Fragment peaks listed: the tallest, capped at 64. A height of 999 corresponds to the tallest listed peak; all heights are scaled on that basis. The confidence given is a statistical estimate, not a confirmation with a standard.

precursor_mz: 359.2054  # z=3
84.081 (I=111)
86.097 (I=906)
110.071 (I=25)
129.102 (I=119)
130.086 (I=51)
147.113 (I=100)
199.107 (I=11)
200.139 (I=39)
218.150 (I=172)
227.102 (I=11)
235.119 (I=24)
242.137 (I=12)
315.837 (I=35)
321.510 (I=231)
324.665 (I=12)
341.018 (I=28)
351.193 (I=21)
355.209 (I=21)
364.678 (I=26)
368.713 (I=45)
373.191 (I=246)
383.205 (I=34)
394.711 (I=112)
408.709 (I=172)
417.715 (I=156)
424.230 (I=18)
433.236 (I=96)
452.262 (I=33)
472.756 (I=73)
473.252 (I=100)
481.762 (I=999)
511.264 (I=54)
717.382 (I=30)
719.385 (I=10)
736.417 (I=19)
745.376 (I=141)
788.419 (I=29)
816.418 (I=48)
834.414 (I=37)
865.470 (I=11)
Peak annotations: y1 (147.113); y2 (218.150); y3 (355.209); y4 (452.262); y6 (736.417); y6 2+ (368.713); y7 (865.470); y7 2+ (433.236); y8 2+ (481.762); y8 3+ (321.510); y1-H2O (129.102); y1-NH3 (130.086); y2-H2O (200.139); y7-H2O 2+ (424.230); y8-H2O 2+ (472.756); y8-NH3 2+ (473.252); int PE-CO (199.107); int PE (227.102); int PH (235.119); int PER (383.205); int PERQ (511.264); int PERQPH (745.376); Imm-K-NH3 (84.081); Imm-L/I (86.097); Imm-H (110.071)
Suggested sequence: IPERQPHAK
Confidence: 0.99
Modifications: none
Elemental formula: C47H78N16O13
Calculated mass: 1074.5934 Da
Mass error: +0.9 ppm
Cleavages seen: 7 of 8
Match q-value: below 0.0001
Observed mass: 1074.594 Da
Order not shown by the fragments: R4-Q5

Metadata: The specimen is from Frankia alni ACN14a. Conditions of this sample: strain: ACN14a. The peptides come from proteins digested with trypsin. Instrument for these spectra: Q Exactive.